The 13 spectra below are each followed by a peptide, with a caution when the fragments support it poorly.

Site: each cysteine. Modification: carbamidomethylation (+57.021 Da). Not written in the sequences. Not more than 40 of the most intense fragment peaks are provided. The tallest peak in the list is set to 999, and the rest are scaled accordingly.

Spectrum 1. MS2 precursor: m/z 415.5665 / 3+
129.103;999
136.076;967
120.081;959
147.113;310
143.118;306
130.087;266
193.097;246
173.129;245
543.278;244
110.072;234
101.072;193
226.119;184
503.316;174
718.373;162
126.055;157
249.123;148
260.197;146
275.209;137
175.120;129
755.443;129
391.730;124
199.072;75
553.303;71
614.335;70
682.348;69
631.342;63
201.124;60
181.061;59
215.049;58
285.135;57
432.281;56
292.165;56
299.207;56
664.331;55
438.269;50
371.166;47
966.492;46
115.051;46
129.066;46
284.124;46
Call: KAVEDAQATALK
How sure: 99%
Could also be: none in contention
Peaks accounted for: 147.11 y1, 260.20 y2, 432.28 y4, 503.32 y5, 299.21 b3, 543.28 b5, 129.10 y1-H2O, 130.09 y1-NH3, 101.07 Imm-Q

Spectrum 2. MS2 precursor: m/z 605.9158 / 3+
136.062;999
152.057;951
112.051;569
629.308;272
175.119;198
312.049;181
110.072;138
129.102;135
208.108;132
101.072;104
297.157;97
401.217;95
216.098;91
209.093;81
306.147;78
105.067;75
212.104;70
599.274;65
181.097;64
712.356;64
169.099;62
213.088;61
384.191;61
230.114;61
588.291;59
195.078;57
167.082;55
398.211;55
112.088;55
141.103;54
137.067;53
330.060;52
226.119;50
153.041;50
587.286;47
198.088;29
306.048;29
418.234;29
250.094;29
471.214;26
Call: RMNS(+79.97)QSQQM(+15.99)PMPER
How sure: 70%
Could also be: RMNSQS(+79.97)QQM(+15.99)PMPER 15%
Peaks accounted for under the best match: 175.12 y1, 401.22 y3, 629.31 y5, 384.19 y3-NH3, 306.15 y5-H2O^2, 471.21 b4-H3PO4, 599.27 b5-H3PO4, 101.07 Imm-Q, 112.09 Imm-R-NH3

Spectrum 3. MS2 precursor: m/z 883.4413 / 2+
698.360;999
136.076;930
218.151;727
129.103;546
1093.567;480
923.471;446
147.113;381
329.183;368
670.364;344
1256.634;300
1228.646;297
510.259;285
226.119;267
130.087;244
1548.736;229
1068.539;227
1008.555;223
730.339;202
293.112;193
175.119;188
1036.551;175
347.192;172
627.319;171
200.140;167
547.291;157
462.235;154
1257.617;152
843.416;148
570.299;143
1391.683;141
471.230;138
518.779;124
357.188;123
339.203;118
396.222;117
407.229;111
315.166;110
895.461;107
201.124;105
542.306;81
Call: RAENVGAPQLGYYEAK
How sure: 90%
Could also be: none in contention
Peaks accounted for: 147.11 y1, 218.15 y2, 347.19 y3, 510.26 y4, 730.34 y6, 843.42 y7, 1068.54 y9, 357.19 b3, 471.23 b4, 570.30 b5, 627.32 b6, 698.36 b7, 923.47 b9, 462.24 b9^2, 1036.55 b10, 518.78 b10^2, 1093.57 b11, 547.29 b11^2, 1256.63 b12, 1548.74 b14, 129.10 y1-H2O, 130.09 y1-NH3, 200.14 y2-H2O, 201.12 y2-NH3, 329.18 y3-H2O, 1391.68 y13-H2O, 542.31 a5, 670.36 a7, 1008.56 a10, 1228.65 a12, 226.12 internal PQ, 293.11 internal YE, 339.20 internal PQL, 396.22 internal PQLG, 136.08 Imm-Y

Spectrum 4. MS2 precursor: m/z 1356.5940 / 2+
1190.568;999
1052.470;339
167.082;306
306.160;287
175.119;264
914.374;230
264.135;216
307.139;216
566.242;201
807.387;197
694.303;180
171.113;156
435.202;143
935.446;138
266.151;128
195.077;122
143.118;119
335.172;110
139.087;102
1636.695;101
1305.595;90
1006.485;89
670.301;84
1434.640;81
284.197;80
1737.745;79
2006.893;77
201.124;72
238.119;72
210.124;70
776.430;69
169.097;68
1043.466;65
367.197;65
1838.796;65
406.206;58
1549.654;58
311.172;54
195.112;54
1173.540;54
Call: GILSAS(+79.97)PPATTSDEDPSAQLQMEMR
How sure: 80%
Could also be: GILS(+79.97)ASPPATTSDEDPSAQLQMEMR 20%
Peaks accounted for under the best match: 175.12 y1, 306.16 y2, 435.20 y3, 566.24 y4, 694.30 y5, 807.39 y6, 935.45 y7, 1006.49 y8, 1190.57 y10, 1305.60 y11, 1434.64 y12, 1549.65 y13, 1636.70 y14, 1737.75 y15, 1838.80 y16, 2006.89 y18, 1052.47 y19^2, 171.11 b2, 284.20 b3, 1173.54 y10-NH3, 1043.47 y19-H2O^2, 776.43 b9-H3PO4, 143.12 a2, 169.10 internal PA, 195.11 internal PP, 201.12 internal LS, 266.15 internal PPA, 367.20 internal PPAT

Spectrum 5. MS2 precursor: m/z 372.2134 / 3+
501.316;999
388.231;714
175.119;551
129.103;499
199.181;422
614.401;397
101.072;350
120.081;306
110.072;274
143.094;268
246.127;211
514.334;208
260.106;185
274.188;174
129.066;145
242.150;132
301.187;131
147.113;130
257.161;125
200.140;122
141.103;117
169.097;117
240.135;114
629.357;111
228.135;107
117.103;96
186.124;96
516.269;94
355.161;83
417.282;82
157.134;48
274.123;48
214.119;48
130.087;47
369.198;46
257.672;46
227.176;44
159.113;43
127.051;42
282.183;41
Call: VCLLDPAAKK
How sure: 90%
Could also be: none in contention
Peaks accounted for: 147.11 y1, 417.28 y4, 514.33 y5, 257.67 y5^2, 629.36 y6, 260.11 b2, 129.10 y1-H2O, 130.09 y1-NH3

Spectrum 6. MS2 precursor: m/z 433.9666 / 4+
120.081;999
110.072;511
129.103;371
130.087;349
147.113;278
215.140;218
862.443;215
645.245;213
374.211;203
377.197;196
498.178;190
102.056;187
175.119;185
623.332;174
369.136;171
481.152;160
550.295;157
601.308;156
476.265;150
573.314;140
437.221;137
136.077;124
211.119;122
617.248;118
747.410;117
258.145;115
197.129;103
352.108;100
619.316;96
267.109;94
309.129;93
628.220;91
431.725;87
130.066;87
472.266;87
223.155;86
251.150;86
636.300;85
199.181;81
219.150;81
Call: CAHEFIIDARPFEK
How sure: 90%
Could also be: none in contention
Peaks accounted for: 147.11 y1, 747.41 y6, 374.21 y6^2, 862.44 y7, 431.73 y7^2, 369.14 b3, 498.18 b4, 645.25 b5, 129.10 y1-H2O, 130.09 y1-NH3, 258.15 y2-H2O, 130.07 y2-NH3^2, 617.25 a5, 267.11 internal HE, 472.27 internal ARPF, 102.06 Imm-E, 110.07 Imm-H, 120.08 Imm-F

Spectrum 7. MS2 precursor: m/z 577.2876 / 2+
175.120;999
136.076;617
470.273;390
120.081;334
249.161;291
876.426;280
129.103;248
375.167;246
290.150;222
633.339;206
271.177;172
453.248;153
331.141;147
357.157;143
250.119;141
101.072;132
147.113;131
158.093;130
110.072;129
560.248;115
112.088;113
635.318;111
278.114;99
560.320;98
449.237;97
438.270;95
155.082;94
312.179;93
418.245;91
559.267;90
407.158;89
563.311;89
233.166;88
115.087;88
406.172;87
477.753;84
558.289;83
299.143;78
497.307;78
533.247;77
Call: NYQIWHHR
How sure: 99%
Could also be: none in contention
Peaks accounted for: 175.12 y1, 312.18 y2, 449.24 y3, 635.32 y4, 278.11 b2, 406.17 b3, 158.09 y1-NH3, 250.12 a2, 101.07 Imm-Q, 110.07 Imm-H, 112.09 Imm-R-NH3, 136.08 Imm-Y

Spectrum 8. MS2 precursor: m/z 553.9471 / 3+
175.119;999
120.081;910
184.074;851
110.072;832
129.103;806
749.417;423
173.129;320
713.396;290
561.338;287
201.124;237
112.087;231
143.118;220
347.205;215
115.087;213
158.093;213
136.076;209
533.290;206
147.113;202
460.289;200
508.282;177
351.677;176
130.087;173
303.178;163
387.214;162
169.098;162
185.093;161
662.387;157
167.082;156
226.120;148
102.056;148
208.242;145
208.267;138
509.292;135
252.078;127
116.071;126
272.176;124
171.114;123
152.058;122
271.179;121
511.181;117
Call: TT(+79.97)DILSSISTTLTAR
How sure: 70%
Could also be: T(+79.97)TDILSSISTTLTAR 25%
Peaks accounted for under the best match: 175.12 y1, 347.21 y3, 460.29 y4, 561.34 y5, 662.39 y6, 749.42 y7, 511.18 b4, 158.09 y1-NH3, 185.09 b2-H3PO4, 112.09 Imm-R-NH3

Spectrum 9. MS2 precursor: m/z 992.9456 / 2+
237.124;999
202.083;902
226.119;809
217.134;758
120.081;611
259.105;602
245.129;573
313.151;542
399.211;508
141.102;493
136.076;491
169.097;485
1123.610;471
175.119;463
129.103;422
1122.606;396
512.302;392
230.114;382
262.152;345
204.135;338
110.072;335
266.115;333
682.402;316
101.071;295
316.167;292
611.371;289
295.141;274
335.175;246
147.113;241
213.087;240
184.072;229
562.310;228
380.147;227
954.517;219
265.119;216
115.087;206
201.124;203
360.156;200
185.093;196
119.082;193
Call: NSGYPQSPQSPVQS(+79.97)LMGK
How sure: 35%
Could also be: NSGYPQS(+79.97)PQSPVQSLMGK 30%; NSGYPQSPQS(+79.97)PVQSLMGK 20%
Peaks accounted for under the best match: 147.11 y1, 204.14 y2, 335.18 y3, 202.08 b2, 259.11 b3, 129.10 y1-H2O, 184.07 b2-H2O, 101.07 Imm-Q, 136.08 Imm-Y

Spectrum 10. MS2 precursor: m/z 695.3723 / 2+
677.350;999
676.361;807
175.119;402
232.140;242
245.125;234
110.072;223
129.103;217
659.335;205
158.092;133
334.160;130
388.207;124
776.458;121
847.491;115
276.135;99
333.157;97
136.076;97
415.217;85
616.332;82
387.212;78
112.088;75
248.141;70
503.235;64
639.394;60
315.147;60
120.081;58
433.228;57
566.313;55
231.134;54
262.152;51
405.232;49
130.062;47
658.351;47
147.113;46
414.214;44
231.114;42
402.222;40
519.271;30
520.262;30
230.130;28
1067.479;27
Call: LYEHAHTLHIR
How sure: 90%
Could also be: none in contention
Peaks accounted for: 175.12 y1, 639.39 y5, 776.46 y6, 847.49 y7, 158.09 y1-NH3, 110.07 Imm-H, 112.09 Imm-R-NH3, 136.08 Imm-Y

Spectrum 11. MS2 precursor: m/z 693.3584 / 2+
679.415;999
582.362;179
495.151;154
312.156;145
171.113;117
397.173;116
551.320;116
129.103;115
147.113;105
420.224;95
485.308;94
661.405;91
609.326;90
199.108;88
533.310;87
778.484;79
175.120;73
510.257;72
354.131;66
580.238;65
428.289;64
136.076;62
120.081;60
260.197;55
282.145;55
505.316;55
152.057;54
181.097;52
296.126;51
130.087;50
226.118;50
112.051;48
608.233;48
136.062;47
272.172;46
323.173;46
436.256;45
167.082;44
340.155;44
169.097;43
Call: T(+79.97)PTDLVPPGPALK
How sure: 60%
Could also be: TPT(+79.97)DLVPPGPALK 40%
Peaks accounted for under the best match: 147.11 y1, 260.20 y2, 428.29 y4, 485.31 y5, 582.36 y6, 679.42 y7, 778.48 y8, 495.15 b4, 608.23 b5, 129.10 y1-H2O, 130.09 y1-NH3, 181.10 b2-H3PO4, 282.15 b3-H3PO4, 397.17 b4-H3PO4, 510.26 b5-H3PO4, 609.33 b6-H3PO4, 580.24 a5, 169.10 internal PA, 171.11 internal PT-CO, 199.11 internal PT, 226.12 internal GPA, 323.17 internal PGPA, 420.22 internal PPGPA, 436.26 internal PGPAL, 533.31 internal PPGPAL

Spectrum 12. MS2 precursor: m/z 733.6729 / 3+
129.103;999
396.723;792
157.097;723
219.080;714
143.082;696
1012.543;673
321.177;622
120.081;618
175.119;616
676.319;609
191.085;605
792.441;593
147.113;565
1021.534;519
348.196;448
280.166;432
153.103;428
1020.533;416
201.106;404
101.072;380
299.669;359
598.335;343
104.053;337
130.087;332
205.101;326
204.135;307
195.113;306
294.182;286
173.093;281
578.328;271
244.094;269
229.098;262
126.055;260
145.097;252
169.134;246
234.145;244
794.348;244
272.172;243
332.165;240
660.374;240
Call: SMLEPVTPMAAS(+79.97)QDQLVSSK
How sure: 85%
Could also be: none in contention
Peaks accounted for: 147.11 y1, 234.15 y2, 321.18 y3, 219.08 b2, 332.17 b3, 129.10 y1-H2O, 130.09 y1-NH3, 191.09 a2, 101.07 Imm-Q, 104.05 Imm-M

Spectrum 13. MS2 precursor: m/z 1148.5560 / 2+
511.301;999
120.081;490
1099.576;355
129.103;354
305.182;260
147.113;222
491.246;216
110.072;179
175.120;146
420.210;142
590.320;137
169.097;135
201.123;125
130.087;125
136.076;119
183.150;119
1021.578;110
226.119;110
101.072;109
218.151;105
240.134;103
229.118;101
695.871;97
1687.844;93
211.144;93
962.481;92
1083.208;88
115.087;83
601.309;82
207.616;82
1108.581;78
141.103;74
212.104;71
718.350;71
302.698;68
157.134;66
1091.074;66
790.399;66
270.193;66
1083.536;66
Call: RLSAT(+79.97)PITEVADTAAEVADSAK
How sure: 80%
Could also be: RLS(+79.97)ATPITEVADTAAEVADSAK 15%
Peaks accounted for under the best match: 147.11 y1, 218.15 y2, 305.18 y3, 420.21 y4, 491.25 y5, 590.32 y6, 790.40 y8, 962.48 y10, 1687.84 y17, 270.19 b2, 718.35 b13^2, 129.10 y1-H2O, 130.09 y1-NH3, 201.12 y2-NH3, 511.30 b5-H3PO4, 601.31 b11-H2O^2, 1099.58 precursor-H3PO4^2, 183.15 internal PI-CO, 211.14 internal PI, 229.12 internal EV

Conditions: Species of origin: Neurospora crassa. Peptides were produced with trypsin as the protease. Instrument used: Q Exactive.